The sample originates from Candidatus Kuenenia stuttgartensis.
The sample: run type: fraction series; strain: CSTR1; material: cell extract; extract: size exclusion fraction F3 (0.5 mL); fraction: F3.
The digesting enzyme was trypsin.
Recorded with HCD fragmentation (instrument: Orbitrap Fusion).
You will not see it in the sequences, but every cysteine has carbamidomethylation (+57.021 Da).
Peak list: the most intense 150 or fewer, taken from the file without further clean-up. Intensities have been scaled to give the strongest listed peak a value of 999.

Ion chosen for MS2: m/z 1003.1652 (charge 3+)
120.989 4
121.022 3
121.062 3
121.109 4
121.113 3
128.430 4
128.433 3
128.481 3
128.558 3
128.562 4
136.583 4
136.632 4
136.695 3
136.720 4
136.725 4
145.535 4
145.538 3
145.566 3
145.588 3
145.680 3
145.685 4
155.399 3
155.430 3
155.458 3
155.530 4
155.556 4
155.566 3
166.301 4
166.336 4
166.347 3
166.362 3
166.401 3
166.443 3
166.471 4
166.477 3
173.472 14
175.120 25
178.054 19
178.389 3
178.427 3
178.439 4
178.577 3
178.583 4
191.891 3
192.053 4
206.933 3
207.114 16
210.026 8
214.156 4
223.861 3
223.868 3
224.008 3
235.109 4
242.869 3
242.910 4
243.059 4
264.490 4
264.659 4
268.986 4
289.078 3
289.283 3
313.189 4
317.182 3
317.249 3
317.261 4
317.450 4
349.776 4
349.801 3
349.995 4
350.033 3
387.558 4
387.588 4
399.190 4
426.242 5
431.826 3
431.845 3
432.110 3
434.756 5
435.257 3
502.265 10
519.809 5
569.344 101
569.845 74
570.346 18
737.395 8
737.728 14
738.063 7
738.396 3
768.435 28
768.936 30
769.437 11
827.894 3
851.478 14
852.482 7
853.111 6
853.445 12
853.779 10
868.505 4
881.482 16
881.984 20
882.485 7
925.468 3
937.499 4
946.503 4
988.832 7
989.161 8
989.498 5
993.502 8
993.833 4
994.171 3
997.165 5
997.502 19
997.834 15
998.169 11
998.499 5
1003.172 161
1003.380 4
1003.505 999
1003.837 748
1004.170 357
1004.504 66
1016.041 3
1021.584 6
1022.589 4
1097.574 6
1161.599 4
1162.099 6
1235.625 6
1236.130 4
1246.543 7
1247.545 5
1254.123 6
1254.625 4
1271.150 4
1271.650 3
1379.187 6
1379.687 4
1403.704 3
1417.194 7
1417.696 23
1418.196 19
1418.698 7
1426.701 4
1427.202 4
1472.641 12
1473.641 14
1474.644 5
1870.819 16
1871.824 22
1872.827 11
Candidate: SFSEAFEYREPEPSVDVGLPLRPTER (fairly high, 90%)
PTMs: none
Precursor mass error: +0.5 ppm
Explained intensity: 23%
Bonds covered: 8 of 25
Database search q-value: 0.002
From protein: C-type diheme-containing protein (KsCSTR_49500, Q1PVE1)
Residues: 132-157
Organism: Kuenenia stuttgartiensis
Neutral mass: 3006.474 Da
Order not fixed by the main ion series: S1-F2, S3-E10, P11-E12, P13-D16, G18-L19, P20-R22, P23-E25
Fragment assignments:
175.120: y1
207.114: a2
235.109: b2
399.190: int PSVD
426.242: y7-NH3^2
434.756: y7^2
435.257: y7^2 13C
502.265: y4
519.809: y9^2
569.344: y10^2
569.845: y10^2 13C
570.346: y10^2 13C2
768.435: y14^2
768.936: y14^2 13C
769.437: y14^2 13C2
851.478: y7-NH3
852.482: y7-NH3 13C
868.505: y7
881.482: y16^2
881.984: y16^2 13C
882.485: y16^2 13C2
937.499: y17-NH3^2
997.165: parent-H2O^3
997.502: parent-NH3^3
997.834: parent-NH3^3 13C
998.169: parent-NH3^3 13C2
998.499: parent-NH3^3 13C3
1003.172: parent^3
1021.584: y9-NH3
1022.589: y9-NH3 13C
1161.599: y20-NH3^2
1162.099: y20-NH3^2 13C
1246.543: b10
1247.545: b10 13C
1417.194: b25^2
1417.696: b25^2 13C
1418.196: b25^2 13C2
1418.698: b25^2 13C3
1472.641: b12
1473.641: b12 13C
1474.644: b12 13C2
1870.819: b16
1871.824: b16 13C
1872.827: b16 13C2